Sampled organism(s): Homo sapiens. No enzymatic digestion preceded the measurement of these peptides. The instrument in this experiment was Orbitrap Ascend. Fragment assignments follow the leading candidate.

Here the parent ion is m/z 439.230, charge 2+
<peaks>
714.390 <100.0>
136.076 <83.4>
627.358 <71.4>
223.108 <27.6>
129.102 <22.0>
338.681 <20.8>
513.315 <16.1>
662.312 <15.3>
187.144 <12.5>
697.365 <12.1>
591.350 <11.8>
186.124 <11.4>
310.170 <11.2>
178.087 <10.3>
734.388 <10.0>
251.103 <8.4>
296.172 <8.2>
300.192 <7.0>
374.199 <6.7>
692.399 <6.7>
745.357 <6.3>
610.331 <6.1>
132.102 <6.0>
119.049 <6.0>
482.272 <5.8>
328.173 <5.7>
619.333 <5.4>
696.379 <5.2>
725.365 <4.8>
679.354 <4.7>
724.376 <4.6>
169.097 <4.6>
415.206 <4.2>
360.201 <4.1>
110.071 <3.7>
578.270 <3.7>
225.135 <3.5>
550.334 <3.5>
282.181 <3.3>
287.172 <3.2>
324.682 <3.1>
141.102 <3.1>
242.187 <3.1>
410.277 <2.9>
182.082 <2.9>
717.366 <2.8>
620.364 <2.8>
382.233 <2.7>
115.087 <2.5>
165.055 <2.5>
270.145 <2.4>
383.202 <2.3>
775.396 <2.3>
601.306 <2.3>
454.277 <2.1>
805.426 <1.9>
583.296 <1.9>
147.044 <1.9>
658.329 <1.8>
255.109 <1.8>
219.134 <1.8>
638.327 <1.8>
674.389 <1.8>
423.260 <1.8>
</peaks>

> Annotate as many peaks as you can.
714.390 -> y7, 136.076 -> imm(Y), 627.358 -> y6, 223.108 -> a2, 513.315 -> y5, 697.365 -> y7-NH3, 251.103 -> b2, 300.192 -> y3, 610.331 -> y6-NH3, 132.102 -> y1, 328.173 -> NGR internal, 696.379 -> y7-H2O, 169.097 -> PA internal, 415.206 -> SNGR internal, 578.270 -> b5, 282.181 -> y3-H2O, 141.102 -> PA-CO internal

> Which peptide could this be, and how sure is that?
{"YSNGRPAL": "99%"}

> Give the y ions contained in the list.
y1, y3, y5, y6 and y7.